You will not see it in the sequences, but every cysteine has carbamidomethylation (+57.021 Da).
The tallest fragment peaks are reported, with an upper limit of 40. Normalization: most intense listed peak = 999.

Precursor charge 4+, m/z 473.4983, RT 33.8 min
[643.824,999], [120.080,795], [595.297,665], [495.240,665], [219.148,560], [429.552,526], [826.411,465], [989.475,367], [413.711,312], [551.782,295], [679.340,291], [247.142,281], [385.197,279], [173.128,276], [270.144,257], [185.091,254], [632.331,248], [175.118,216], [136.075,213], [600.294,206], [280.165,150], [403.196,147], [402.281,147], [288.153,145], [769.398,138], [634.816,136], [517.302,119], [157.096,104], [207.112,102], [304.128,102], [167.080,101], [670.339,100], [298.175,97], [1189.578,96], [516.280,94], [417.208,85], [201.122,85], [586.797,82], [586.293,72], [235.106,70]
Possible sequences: {"VFSSIAPSIYGHDDVKR": 0.99}
Mods: none | Elemental formula: C85H131N23O26 | Mass error: +0.3 ppm | Bonds covered: 12 of 16 | Source protein: DNA replication licensing factor MCM2 (mcm-2, Q9XXI9) | Location: 452-468 | Protein's organism: Caenorhabditis elegans | Measured neutral mass: 1889.964 Da
Peak labels: 120.080 -> imm F, 136.075 -> imm Y, 157.096 -> internal-PS-CO, 167.080 -> internal-PS-H2O, 173.128 -> internal-SI-CO, 175.118 -> y1, 185.091 -> internal-PS, 201.122 -> internal-SI, 207.112 -> internal-FS-CO, 219.148 -> a2, 235.106 -> internal-FS, 247.142 -> b2, 270.144 -> internal-SSI-H2O, 280.165 -> internal-PSI-H2O, 288.153 -> internal-SSI, 298.175 -> internal-PSI, 385.197 -> y6(2+), 402.281 -> y3, 403.196 -> b4-H2O, 413.711 -> y7(2+), 429.552 -> y11(3+), 495.240 -> y8(2+), 516.280 -> b5-H2O, 517.302 -> y4, 551.782 -> y9(2+), 586.293 -> y10-H2O(2+), 586.797 -> y10-H2O(2+) 13C, 595.297 -> y10(2+), 632.331 -> y5, 634.816 -> y11-H2O(2+), 643.824 -> y11(2+), 670.339 -> y12-H2O(2+), 679.340 -> y12(2+), 769.398 -> y6, 826.411 -> y7, 989.475 -> y8, 1189.578 -> y10

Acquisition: Source organism: Caenorhabditis elegans. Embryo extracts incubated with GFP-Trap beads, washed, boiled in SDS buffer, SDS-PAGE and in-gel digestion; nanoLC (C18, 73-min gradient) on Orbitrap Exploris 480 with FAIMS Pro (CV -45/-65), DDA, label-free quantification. Sample details: material: embryos; treatment: heat stress (26 °C); extract: GFP-Trap immunoprecipitation. Digestion: trypsin. Instrument: Orbitrap Exploris 480, HCD.